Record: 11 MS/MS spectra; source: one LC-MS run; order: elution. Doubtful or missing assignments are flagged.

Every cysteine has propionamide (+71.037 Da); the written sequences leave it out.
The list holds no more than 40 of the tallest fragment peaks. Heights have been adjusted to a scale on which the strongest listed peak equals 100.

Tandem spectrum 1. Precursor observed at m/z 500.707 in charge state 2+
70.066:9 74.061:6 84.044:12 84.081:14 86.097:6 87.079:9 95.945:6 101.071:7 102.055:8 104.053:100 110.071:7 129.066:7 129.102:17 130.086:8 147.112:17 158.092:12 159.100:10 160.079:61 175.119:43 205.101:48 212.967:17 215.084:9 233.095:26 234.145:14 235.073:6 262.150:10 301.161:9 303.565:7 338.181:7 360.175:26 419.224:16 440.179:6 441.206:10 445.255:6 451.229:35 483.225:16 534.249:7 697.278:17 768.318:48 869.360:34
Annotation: 104.053 [imm(M)], 768.318 [y7], 205.101 [a2], 869.360 [y8], 233.095 [b2], 147.112 [y1], 697.278 [y6], 129.102 [y1-H2O], 419.224 [y4], 84.081 [imm(K-NH3)], 234.145 [y2], 215.084 [b2-H2O], 130.086 [y1-NH3], 534.249 [y5], 74.061 [imm(T)], 235.073 [internal-AM[+31.9898]]
Best hit: MTAM[+31.9898]DNASK, probability 90%
Theoretical neutral mass: 999.4001 Da
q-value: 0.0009

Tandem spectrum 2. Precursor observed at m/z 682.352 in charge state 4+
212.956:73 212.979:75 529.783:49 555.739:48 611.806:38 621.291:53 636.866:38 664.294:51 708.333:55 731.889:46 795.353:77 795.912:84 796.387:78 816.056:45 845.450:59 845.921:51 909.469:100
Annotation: 909.469 [b17^2+], 795.912 [b15^2+], 795.353 [y8], 845.450 [b16^2+], 708.333 [y7], 621.291 [y6], 731.889 [b14^2+]
Best hit: LPPKPSSRPEQSSAQVQLSSGSQSSR as its M+1 isotope, probability 90%
Theoretical neutral mass: 2724.3791 Da
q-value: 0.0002

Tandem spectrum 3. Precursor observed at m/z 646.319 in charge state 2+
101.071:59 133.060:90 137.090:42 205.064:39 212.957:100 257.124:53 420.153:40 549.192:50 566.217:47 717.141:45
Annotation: 133.060 [y1], 101.071 [a2], 257.124 [b3], 549.192 [y5-NH3], 566.217 [y5], 420.153 [y4-H2O], 205.064 [internal-M[+15.9949]G]
Best hit: AGQSVIGLQM[+15.9949]GTN, probability 40%

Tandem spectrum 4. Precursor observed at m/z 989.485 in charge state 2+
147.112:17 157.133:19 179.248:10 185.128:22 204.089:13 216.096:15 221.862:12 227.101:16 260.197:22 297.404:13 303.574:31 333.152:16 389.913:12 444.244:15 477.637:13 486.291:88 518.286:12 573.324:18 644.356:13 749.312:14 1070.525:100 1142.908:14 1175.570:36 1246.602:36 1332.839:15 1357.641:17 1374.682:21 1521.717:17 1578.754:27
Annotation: 1070.525 [y9-H2O], 486.291 [y4], 1246.602 [y11], 1175.570 [y10], 1578.754 [y14], 260.197 [y2], 185.128 [b2], 157.133 [a2], 573.324 [y5], 1521.717 [y13], 147.112 [y1], 1357.641 [y12-NH3], 227.101 [internal-PE], 216.096 [internal-SQ], 644.356 [y6]
Best hit: ALSQGFQASW[+15.9949]NQASPEIK, probability 70%

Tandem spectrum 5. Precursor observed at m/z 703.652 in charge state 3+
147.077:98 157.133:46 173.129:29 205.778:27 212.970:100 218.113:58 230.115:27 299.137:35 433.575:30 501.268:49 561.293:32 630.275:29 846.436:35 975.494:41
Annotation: 147.077 [y1], 218.113 [y2], 501.268 [b5], 173.129 [a2]
Best hit: ISQTAPEWTAQAM[+15.9949]EAQMAQ as its M+1 isotope, probability 35%; alternatively ISQTAPEWTAQAMEAQM[+15.9949]AQ as its M+1 isotope, probability 15%; alternatively ISQTAPEW[+15.9949]TAQAMEAQMAQ as its M+1 isotope, probability 5%

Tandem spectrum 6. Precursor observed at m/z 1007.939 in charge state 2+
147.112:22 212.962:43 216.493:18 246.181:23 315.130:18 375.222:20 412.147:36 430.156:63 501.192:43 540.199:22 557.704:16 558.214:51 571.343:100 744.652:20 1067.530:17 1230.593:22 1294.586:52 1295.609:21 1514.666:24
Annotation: 571.343 [y5], 430.156 [b4], 1294.586 [y11], 558.214 [b6], 501.192 [b5], 412.147 [b4-H2O], 1514.666 [y13], 246.181 [y2], 540.199 [b6-H2O], 1230.593 [y11-CH4SO], 147.112 [y1], 375.222 [y3], 315.130 [b3]
Best hit: [+27.9949]-TANDAGYFDNEM[+15.9949]APVEVK, probability 90%
Theoretical neutral mass: 2013.8626 Da
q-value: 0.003

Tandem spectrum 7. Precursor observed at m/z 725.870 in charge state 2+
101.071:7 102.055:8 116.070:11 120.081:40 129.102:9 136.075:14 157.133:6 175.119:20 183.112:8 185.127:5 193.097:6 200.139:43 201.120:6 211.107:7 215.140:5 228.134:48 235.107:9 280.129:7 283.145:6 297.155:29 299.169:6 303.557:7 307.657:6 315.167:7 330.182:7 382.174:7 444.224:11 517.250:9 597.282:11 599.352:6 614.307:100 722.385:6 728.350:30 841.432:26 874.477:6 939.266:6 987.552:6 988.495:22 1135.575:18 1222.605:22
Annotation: 614.307 [y5], 228.134 [b2], 200.139 [a2], 120.081 [imm(F)], 728.350 [y6], 297.155 [b3-H2O], 841.432 [y7], 988.495 [y8], 1222.605 [y10], 175.119 [y1], 1135.575 [y9], 597.282 [y5-NH3], 444.224 [b4-H2O], 235.107 [internal-SF], 517.250 [y4], 315.167 [b3], 382.174 [internal-SFF], 211.107 [b2-NH3], 722.385 [b6]
Best hit: NLSFFLNPPCAR as its M+1 isotope, probability 99%
Theoretical neutral mass: 1448.7235 Da
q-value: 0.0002

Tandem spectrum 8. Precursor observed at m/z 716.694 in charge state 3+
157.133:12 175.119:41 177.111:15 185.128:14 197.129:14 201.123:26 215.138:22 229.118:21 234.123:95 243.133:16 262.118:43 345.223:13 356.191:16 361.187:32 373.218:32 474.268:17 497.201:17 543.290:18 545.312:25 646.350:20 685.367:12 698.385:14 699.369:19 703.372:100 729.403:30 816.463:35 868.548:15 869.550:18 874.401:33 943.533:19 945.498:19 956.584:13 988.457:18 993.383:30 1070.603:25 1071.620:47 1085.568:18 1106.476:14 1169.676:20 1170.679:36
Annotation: 175.119 [y1], 729.403 [y7], 993.383 [b9], 943.533 [y9], 497.201 [b9^2+], 1106.476 [b10]
Best hit: PHNEEDAAELVTIAQAVNAR, probability 75%

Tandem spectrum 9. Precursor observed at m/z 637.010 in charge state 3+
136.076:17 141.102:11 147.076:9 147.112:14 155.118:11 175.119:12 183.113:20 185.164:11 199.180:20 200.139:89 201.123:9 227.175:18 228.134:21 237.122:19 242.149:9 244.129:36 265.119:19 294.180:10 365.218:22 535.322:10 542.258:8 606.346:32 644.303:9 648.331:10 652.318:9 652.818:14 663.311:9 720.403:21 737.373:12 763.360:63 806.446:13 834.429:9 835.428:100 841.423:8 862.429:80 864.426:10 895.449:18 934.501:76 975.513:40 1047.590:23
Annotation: 835.428 [y8], 862.429 [b8], 934.501 [y9], 763.360 [b7], 975.513 [b9], 1047.590 [y10], 365.218 [y3], 228.134 [internal-GGL], 720.403 [y7], 183.113 [y3^2+], 136.076 [imm(Y)], 147.112 [y1], 648.331 [b6], 294.180 [y2], 535.322 [y5], 242.149 [internal-AGI], 834.429 [a8]
Best hit: KEYGGLDVLVN[+0.9840]NAGIAFK, probability 98%
Theoretical neutral mass: 1907.9993 Da
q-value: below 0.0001

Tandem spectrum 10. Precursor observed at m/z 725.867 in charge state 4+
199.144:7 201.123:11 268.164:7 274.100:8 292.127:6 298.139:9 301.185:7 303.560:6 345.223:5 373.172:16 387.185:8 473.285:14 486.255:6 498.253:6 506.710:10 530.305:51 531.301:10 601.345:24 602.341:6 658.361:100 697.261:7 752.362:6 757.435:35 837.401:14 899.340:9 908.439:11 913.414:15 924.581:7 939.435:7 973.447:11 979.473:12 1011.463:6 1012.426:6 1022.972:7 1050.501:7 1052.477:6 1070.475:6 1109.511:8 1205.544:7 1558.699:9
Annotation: 658.361 [y8], 530.305 [y6], 757.435 [y9], 601.345 [y7], 373.172 [b4], 473.285 [y5], 973.447 [b18^2+], 201.123 [internal-IS], 387.185 [internal-SDAI], 199.144 [internal-VV], 1022.972 [b19^2+], 486.255 [b5], 345.223 [y3]
Best hit: VSDAISAQ[+0.9840]YPVVDHEFDAVVVGAGGAGLR, probability 75%; alternatively VSDAISAQYPVVDHEFDAVVVGAGGAGLR as its M+1 isotope, probability 5%

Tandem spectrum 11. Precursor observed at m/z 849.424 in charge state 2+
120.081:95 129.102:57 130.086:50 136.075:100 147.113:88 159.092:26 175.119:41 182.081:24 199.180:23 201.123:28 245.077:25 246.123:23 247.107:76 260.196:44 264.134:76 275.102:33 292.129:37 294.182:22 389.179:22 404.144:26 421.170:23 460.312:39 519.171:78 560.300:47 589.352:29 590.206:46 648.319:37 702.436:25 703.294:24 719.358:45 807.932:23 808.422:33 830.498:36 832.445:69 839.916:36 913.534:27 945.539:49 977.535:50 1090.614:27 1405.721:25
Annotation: 136.075 [imm(Y)], 147.113 [y1], 519.171 [b4-NH3], 264.134 [a2], 129.102 [y1-H2O], 977.535 [y8], 130.086 [y1-NH3], 590.206 [b5-NH3], 260.196 [y2], 460.312 [y4], 292.129 [b2], 839.916 [precursor-H2O^2+], 830.498 [y7], 275.102 [b2-NH3], 589.352 [y5], 201.123 [internal-SI], 913.534 [y8-CH4SO], 1090.614 [y9], 404.144 [b3-NH3], 1405.721 [y12], 245.077 [internal-ED], 702.436 [y6], 703.294 [b6-NH3], 421.170 [b3]
Best hit: QYEDALM[+15.9949]QLESILK as its M+1 isotope, probability 99%
Theoretical neutral mass: 1695.8389 Da
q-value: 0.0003

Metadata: Source species: Bos taurus. Sample details: strain: German Holstein; material: kidney cortex and medulla; medium: total mixed ration, 15% crude protein. Digestion: trypsin. MS instrument: Q Exactive HF.